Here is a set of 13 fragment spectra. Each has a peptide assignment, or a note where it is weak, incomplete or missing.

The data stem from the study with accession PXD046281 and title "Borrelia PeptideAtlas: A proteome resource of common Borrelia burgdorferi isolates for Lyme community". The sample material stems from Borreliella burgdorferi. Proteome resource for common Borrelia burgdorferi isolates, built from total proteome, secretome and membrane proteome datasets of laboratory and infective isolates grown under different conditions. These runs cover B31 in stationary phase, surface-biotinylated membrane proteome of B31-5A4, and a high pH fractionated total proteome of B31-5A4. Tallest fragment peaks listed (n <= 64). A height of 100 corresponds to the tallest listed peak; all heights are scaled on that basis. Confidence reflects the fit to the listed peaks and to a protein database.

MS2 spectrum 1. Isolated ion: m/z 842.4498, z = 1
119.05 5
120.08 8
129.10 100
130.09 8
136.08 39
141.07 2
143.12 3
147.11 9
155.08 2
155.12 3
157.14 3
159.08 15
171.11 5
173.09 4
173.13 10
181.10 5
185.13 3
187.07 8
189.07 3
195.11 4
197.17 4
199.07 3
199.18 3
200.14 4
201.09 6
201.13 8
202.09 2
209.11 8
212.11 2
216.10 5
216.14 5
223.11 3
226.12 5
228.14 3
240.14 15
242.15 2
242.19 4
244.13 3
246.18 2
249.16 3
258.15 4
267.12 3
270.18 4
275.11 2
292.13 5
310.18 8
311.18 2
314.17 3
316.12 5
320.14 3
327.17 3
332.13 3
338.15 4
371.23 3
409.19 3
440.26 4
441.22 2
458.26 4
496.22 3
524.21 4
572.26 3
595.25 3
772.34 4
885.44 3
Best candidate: no confident match
Neutral mass: 841.443 Da

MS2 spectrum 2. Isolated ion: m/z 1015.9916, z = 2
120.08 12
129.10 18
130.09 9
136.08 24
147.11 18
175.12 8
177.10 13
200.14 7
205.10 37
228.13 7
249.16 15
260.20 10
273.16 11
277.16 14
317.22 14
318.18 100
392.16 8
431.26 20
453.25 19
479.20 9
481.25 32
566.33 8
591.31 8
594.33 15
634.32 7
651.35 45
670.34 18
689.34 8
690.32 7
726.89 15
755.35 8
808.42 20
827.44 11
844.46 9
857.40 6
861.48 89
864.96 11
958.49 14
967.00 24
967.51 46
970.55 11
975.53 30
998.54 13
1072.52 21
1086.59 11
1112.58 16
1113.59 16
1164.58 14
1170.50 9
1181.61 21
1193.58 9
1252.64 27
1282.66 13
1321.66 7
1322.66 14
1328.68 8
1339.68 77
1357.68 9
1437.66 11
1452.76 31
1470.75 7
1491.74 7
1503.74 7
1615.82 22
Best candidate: GFIYISAS[+79.9663]HNPIGYNGIK
Certainty: 0.98
Runners-up: none in contention
Backbone bonds with an ion: 13 of 17 | Neutral mass: 2029.969 Da | Order taken from the database: G1-F2, S6-S8, P11-I12
What each peak is: 318.18: b3 | 861.48: y8 | 1339.68: b13-98 | 967.51: prec-98^2+i | 651.35: y6 | 205.10: b2 | 481.25: b4 | 1452.76: y14-98 | 975.53: y9 | 1252.64: y12-98 | 136.08: immonium Y | 967.00: prec-98^2 | 1615.82: y15-98 | 1072.52: b10-98 | 1181.61: y11-98 | 431.26: y4 | 808.42: y15-98^2 | 453.25: a4 | 129.10: y1-18 | 670.34: b13-98^2 | 147.11: y1 | 1113.59: y10+i | 1112.58: y10 | 249.16: int(IY-28) | 594.33: b5 | 726.89: y14-98^2 | 317.22: y3 | 277.16: int(IY) | 1282.66: b12-98 | 177.10: a2 | 120.08: immonium F | 1437.66: b13 | 864.96: y16-98^2 | 260.20: y2 | 844.46: y8-17 | 130.09: y1-17 | 1170.50: b10 | 392.16: int(GYNG) | 591.31: y11-98^2 | 566.33: a5 | 634.32: y6-17 | 857.40: y15^2

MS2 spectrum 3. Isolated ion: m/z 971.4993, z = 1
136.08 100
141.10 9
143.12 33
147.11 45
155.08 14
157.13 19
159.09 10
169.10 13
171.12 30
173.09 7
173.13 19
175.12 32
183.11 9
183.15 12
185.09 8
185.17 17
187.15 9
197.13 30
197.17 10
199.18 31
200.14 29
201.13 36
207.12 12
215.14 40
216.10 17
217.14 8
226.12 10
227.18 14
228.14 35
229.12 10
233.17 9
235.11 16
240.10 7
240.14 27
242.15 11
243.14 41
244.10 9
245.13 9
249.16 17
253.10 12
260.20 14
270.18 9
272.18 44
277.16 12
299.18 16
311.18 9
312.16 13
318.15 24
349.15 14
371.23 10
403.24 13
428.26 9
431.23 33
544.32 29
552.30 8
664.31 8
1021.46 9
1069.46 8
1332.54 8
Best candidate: none found
Neutral mass: 970.492 Da

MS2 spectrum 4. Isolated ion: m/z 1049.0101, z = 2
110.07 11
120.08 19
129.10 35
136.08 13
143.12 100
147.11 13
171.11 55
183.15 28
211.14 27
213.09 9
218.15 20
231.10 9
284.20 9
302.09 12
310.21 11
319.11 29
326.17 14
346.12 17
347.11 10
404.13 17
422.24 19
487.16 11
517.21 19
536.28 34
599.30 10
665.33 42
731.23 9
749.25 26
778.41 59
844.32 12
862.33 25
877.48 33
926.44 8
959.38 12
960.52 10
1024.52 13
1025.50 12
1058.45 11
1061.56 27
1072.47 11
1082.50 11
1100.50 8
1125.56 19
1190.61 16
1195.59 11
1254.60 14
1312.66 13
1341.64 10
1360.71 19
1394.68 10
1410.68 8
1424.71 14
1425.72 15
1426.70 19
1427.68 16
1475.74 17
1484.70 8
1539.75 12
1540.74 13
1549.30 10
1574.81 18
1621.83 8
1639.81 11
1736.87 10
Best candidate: not identified
Neutral mass: 2096.006 Da

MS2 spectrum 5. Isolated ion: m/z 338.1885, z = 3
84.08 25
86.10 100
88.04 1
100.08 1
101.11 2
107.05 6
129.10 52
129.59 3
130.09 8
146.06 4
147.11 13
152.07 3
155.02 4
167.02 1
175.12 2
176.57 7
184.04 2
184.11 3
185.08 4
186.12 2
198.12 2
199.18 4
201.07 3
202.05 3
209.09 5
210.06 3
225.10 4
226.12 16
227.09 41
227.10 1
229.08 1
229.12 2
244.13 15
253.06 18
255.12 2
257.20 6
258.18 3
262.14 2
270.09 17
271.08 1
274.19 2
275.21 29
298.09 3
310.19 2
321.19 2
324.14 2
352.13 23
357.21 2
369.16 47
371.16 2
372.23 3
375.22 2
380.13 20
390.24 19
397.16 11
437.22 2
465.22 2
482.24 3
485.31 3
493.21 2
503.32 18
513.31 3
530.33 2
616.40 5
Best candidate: T[+79.9663]KSILDKK
Certainty: 0.90
Runners-up: TKS[+79.9663]ILDKK [0.10]
Backbone bonds with an ion: 5 of 7 | Neutral mass: 1011.544 Da | Order taken from the database: T1-S3
What each peak is for the first candidate: 86.10: immonium L/I | 129.10: y1-18 | 275.21: y2 | 84.08: immonium K-17 | 390.24: y3 | 503.32: y4 | 244.13: int(DK) | 147.11: y1 | 130.09: y1-17 | 257.20: y2-18 | 616.40: y5 | 129.59: y2-17^2 | 258.18: y2-17 | 372.23: y3-18 | 485.31: y4-18 | 101.11: immonium K | 229.12: int(LD) | 493.21: b4-17 | 357.21: int(LDK) | 88.04: immonium D

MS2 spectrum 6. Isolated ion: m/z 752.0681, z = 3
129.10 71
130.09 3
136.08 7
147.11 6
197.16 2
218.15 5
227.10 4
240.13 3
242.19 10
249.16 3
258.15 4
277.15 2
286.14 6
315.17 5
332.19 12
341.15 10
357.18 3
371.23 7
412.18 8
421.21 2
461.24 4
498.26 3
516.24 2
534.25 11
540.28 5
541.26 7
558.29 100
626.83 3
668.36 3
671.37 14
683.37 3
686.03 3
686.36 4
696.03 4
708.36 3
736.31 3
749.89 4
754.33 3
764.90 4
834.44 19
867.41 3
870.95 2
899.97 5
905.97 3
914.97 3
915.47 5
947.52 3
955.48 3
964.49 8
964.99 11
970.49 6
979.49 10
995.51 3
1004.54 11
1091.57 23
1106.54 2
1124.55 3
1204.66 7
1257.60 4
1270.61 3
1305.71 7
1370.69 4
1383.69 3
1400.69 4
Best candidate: unidentified
Neutral mass: 2253.182 Da

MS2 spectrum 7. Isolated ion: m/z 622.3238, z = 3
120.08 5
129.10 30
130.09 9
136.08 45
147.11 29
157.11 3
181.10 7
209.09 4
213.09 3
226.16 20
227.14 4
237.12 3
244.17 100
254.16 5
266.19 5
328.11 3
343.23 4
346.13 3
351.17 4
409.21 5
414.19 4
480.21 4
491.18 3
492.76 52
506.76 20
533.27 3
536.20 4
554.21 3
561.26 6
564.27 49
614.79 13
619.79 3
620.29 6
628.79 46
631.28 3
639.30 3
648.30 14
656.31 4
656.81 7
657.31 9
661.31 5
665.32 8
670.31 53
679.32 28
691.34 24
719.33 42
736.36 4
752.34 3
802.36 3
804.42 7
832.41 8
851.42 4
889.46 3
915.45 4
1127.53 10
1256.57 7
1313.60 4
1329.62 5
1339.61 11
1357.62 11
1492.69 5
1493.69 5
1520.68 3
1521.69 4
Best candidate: unassigned
Neutral mass: 1863.950 Da

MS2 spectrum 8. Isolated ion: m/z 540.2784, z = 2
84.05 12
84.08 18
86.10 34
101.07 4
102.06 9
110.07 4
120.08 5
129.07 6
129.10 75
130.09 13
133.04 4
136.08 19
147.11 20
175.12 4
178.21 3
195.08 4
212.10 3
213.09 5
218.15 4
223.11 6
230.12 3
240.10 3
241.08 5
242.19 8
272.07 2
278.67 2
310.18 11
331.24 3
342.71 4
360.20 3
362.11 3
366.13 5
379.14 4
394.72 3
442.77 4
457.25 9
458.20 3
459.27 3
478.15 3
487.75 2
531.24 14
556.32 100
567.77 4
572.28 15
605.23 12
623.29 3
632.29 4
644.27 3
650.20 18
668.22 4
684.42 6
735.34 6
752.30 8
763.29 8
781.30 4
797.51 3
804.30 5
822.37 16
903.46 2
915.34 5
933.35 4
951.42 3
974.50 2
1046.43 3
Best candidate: unknown
Neutral mass: 1078.542 Da

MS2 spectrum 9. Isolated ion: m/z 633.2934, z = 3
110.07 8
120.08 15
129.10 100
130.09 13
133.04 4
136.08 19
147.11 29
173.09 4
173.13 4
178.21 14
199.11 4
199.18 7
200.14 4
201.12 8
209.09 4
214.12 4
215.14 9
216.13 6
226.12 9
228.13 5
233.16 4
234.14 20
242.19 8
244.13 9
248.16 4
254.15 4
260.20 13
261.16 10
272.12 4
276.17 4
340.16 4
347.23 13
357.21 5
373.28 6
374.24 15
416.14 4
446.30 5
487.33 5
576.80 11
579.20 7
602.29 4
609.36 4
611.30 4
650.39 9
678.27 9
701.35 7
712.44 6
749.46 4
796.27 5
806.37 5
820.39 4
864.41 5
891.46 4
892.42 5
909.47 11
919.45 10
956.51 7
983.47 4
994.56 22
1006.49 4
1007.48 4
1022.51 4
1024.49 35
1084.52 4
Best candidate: not identified
Neutral mass: 1896.858 Da

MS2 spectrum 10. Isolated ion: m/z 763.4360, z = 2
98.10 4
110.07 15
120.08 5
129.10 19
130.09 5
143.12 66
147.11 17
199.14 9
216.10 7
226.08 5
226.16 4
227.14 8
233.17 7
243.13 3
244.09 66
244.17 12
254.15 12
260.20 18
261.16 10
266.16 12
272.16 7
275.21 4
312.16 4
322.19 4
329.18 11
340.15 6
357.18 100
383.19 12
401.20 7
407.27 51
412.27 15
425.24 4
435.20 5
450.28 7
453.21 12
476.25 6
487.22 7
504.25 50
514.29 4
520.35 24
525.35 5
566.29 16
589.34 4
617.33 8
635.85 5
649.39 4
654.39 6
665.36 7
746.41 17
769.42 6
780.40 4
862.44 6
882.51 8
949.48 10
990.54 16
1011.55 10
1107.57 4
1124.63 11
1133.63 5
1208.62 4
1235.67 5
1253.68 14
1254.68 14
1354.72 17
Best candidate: no peptide assigned
Neutral mass: 1524.857 Da

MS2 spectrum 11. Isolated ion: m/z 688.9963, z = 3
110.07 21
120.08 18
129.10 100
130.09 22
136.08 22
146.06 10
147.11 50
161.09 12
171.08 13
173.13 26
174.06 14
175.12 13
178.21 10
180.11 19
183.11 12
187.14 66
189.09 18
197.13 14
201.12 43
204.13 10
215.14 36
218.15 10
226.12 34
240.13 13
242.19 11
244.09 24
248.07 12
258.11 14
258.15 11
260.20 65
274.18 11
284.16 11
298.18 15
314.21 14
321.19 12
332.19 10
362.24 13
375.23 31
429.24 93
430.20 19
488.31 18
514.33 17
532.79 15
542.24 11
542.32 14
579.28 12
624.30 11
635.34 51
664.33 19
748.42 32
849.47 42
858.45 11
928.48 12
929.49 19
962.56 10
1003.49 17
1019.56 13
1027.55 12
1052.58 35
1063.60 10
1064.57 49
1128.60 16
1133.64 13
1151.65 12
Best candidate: unknown
Neutral mass: 2063.967 Da

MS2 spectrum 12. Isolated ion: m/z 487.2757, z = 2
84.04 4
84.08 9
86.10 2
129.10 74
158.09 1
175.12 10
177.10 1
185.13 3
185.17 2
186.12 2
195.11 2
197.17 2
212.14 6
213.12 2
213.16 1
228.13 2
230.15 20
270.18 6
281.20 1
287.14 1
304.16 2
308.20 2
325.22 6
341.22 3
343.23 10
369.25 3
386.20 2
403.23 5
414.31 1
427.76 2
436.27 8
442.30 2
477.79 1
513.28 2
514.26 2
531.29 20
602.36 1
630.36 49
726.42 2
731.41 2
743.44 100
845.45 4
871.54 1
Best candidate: no peptide assigned
Neutral mass: 972.537 Da

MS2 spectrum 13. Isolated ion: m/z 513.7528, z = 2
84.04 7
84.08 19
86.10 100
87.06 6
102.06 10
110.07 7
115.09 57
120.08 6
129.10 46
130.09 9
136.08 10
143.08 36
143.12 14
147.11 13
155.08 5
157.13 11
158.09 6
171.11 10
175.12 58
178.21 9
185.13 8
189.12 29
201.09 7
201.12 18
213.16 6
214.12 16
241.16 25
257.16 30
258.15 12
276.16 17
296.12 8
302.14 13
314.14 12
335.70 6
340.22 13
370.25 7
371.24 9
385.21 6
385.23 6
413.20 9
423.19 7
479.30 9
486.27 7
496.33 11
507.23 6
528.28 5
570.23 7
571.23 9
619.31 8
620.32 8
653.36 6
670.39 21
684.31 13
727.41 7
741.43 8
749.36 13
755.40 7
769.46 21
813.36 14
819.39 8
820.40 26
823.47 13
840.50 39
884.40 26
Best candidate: KQIS[+79.9663]LDSR
Certainty: 0.60
Runners-up: KQISLDS[+79.9663]R [0.25]
Neutral mass: 1025.491 Da
What each peak is for the first candidate: 86.10: immonium L/I | 175.12: y1 | 257.16: b2 | 84.08: immonium K-17 | 370.25: b3 | 84.04: immonium Q-17 | 158.09: y1-17